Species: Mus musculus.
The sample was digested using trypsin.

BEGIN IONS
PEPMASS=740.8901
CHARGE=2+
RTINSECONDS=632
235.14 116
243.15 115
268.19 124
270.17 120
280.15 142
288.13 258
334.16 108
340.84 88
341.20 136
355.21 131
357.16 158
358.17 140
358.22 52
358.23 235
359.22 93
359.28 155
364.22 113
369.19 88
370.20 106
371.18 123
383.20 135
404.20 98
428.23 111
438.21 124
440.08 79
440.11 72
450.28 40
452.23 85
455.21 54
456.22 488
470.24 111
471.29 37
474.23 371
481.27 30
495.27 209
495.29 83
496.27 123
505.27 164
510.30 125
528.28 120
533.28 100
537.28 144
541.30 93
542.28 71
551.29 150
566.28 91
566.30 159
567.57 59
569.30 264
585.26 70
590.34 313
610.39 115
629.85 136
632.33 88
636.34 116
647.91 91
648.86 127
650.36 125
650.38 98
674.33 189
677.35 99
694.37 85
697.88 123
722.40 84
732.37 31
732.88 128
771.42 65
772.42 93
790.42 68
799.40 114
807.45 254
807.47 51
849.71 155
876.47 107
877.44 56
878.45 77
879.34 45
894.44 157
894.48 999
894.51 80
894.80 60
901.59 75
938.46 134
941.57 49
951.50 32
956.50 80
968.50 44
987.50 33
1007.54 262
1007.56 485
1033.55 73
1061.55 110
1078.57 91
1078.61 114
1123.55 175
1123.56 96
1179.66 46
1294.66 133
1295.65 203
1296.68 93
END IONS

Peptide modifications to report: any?
No modifications to list.

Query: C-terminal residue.
K, that is, lysine.

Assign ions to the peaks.
* 495.27 = y4
* 566.30 = y5 +A
* 694.37 = y6 +Q
* 807.45 = y7 +I
* 894.48 = y8 +S
* 1007.56 = y9 +L
* 1078.61 = y10 +A
* 1179.66 = y11 +T
* 590.34 = y11++
* 1294.66 = y12 +D
* 674.33 = b7
* 1123.56 = b11
* 790.42 = y7-NH3
* 876.47 = y8-H2O
* 877.44 = y8-NH3
* 569.30 = b6-H2O
* 968.50 = b10-H2O
* 732.37 = p-NH3++

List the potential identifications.
SVDTALSIQAHPNK - 99%

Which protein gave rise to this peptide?
Mannose-6-phosphate isomerase (Mpi, Q924M7), residues 102 to 115.

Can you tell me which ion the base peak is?
For m/z 894.48, the assignment is y8: the last 8 residues (SIQAHPNK), charge 1+.

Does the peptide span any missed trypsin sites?
None.